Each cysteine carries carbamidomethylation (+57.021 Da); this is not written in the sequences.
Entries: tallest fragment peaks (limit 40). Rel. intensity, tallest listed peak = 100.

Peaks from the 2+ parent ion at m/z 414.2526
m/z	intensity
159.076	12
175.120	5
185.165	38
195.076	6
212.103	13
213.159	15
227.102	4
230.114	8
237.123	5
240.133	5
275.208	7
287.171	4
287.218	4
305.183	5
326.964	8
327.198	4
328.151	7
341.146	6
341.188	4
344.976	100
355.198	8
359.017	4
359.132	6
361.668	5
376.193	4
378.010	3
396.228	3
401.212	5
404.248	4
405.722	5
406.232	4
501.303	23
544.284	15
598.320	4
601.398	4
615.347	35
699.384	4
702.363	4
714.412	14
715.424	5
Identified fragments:
275.208: y2
404.248: y3
501.303: y4
615.347: y5
714.412: y6
213.159: b2
327.198: b3
598.320: y5-NH3
185.165: a2
341.146: int NPE
355.198: int PEK
Shortlist:
* IVNPEKK (0.99)
Elemental formula: C37H66N10O11
Calculated mass: 826.4913 Da
Error: -0.7 ppm
Intensity explained: 38%
Cleavages seen: 5 of 6
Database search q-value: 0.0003
Precursor neutral mass: 826.491 Da
Order taken from the database: none

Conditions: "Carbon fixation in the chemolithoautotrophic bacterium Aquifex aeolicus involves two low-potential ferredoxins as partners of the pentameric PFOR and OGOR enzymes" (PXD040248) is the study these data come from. The sample is from Aquifex aeolicus. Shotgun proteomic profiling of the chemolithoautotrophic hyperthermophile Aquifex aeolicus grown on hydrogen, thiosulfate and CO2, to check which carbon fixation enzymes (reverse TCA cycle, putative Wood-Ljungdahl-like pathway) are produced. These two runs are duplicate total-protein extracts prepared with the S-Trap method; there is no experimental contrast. Sample details: strain: VF5; material: cells; medium: SME mineral medium with H2/CO2 and thiosulfate; time: late exponential phase; extract: soluble fraction. Cleavage enzyme: trypsin. The peptide ions were fragmented by HCD; the mass spectrometer was Q Exactive.